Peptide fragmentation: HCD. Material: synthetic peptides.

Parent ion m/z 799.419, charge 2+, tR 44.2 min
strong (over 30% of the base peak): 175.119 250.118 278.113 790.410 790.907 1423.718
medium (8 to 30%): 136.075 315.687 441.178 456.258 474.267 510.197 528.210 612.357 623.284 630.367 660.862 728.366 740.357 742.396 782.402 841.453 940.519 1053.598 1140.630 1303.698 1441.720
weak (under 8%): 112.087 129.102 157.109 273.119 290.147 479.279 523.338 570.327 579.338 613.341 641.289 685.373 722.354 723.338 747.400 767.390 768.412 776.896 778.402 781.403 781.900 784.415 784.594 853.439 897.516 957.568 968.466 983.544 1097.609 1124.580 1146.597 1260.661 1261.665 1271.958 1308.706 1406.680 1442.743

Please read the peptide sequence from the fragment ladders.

The neutral mass calculated from the precursor m/z 799.419 and charge 2+ is 1596.823 Da.

Beginning at water plus a proton (19.018), read the y ions from the C-terminus:
y1 175.119: +156.101 = R
y2 290.147: +115.028 = D
y4 474.267: +184.120 = maybe A + L/I; order not shown
y5 630.367: +156.100 = R
Step from the last y ion to MH+: 967.46 = an unresolved gap

The b series goes from the N-terminus, and its starting value is a proton (1.007):
b2 278.113: +277.106 = maybe N + Y; order not shown
b3 441.178: +163.065 = Y
b4 528.210: +87.032 = S
b5 641.289: +113.079 = L/I
b6 740.357: +99.068 = V
b7 853.439: +113.082 = L/I
b8 968.466: +115.027 = D
b9 1124.580: +156.114 = R
b11 1308.706: +184.126 = maybe A + L/I; order not shown
b12 1423.718: +115.012 = D
Taking water and the last b ion from MH+ leaves 156.10 = R

So far the sequence reads [277.106]YSLVLDR[184.126]DR, with masses in place of the unread parts. Mass does not tell L from I, so L stands for either.

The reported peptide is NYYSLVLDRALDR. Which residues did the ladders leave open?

- NY: calculated 277.106, observed 277.106
- AL: calculated 184.121, observed 184.126
The peptide's calculated mass is 1596.826 Da.

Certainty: 0.99
Assigned peaks: imm(R-NH3) at 112.087, imm(Y) at 136.075, y1-H2O at 157.109, y1 at 175.119, a2 at 250.118, y2-NH3 at 273.119, b2 at 278.113, y2 at 290.147, b3 at 441.178, y4-H2O at 456.258, y4 at 474.267, y8++ at 479.279, b4-H2O at 510.197, b4 at 528.210, y10-H2O++ at 570.327, y10++ at 579.338, y5-H2O at 612.357, y5-NH3 at 613.341, b5-H2O at 623.284, y5 at 630.367, b5 at 641.289, y11++ at 660.862, b6-H2O at 722.354, b6-NH3 at 723.338, y6-NH3 at 728.366, b6 at 740.357, y12++ at 742.396, precursor-H2O++ at 790.410, precursor-NH3++ at 790.907, y7-NH3 at 841.453, b7 at 853.439, y8-NH3 at 940.519, b8 at 968.466, y9-NH3 at 1053.598, b9 at 1124.580, y10-NH3 at 1140.630, y11-NH3 at 1303.698, b11 at 1308.706, b12-NH3 at 1406.680, b12 at 1423.718